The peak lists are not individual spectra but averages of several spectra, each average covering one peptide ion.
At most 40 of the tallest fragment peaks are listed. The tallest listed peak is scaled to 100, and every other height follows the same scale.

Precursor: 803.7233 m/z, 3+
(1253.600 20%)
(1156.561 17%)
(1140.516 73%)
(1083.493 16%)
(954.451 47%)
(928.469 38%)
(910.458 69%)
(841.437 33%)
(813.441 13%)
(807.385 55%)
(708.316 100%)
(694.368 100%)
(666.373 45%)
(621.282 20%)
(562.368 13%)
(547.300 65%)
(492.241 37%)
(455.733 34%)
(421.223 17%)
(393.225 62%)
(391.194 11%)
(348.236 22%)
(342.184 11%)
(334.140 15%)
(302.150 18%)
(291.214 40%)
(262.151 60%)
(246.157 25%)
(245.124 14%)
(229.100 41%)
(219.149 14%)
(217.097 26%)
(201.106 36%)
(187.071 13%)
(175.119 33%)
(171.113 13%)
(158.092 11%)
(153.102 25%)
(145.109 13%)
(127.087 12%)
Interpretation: [iTRAQ4plex]-TFPGFFSPMLGEFVSETESR
Confidence: 99%
Formula: C108[13C]3H161N24[15N]O33S
Theoretical neutral mass: 2408.1480 Da
Share of listed intensity explained: 85%
Bonds covered: 17 of 19
Order not shown by the fragments: P3-G4, P8-M9
Identified fragments:
(1253.600 20%) [y(11)]
(1156.561 17%) [b(9)]
(1140.516 73%) [y(10)]
(1083.493 16%) [y(9)]
(954.451 47%) [y(8)]
(928.469 38%) [b(7)]
(910.458 69%) [b(7)-H2O]
(841.437 33%) [b(6)]
(813.441 13%) [a(6)]
(807.385 55%) [y(7)]
(708.316 100%) [y(6)]
(694.368 100%) [b(5)]
(666.373 45%) [a(5)]
(621.282 20%) [y(5)]
(562.368 13%) [unassigned]
(547.300 65%) [b(4)]
(492.241 37%) [y(4)]
(455.733 34%) [unassigned]
(421.223 17%) [unassigned]
(393.225 62%) [b(2)]
(391.194 11%) [y(3)]
(348.236 22%) [unassigned]
(342.184 11%) [internal PML]
(334.140 15%) [internal GEF]
(302.150 18%) [internal FPG]
(291.214 40%) [unassigned]
(262.151 60%) [y(2)]
(246.157 25%) [b(1)]
(245.124 14%) [y(2)-NH3]
(229.100 41%) [internal PM]
(219.149 14%) [unassigned]
(217.097 26%) [unassigned]
(201.106 36%) [internal PM-CO]
(187.071 13%) [internal GE]
(175.119 33%) [y(1)]
(171.113 13%) [internal LG]
(158.092 11%) [y(1)-NH3]
(153.102 25%) [unassigned]
(145.109 13%) [tag ion]
(127.087 12%) [unassigned]

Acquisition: The sample material stems from Plasmodium falciparum. Note that fragmentation was by HCD.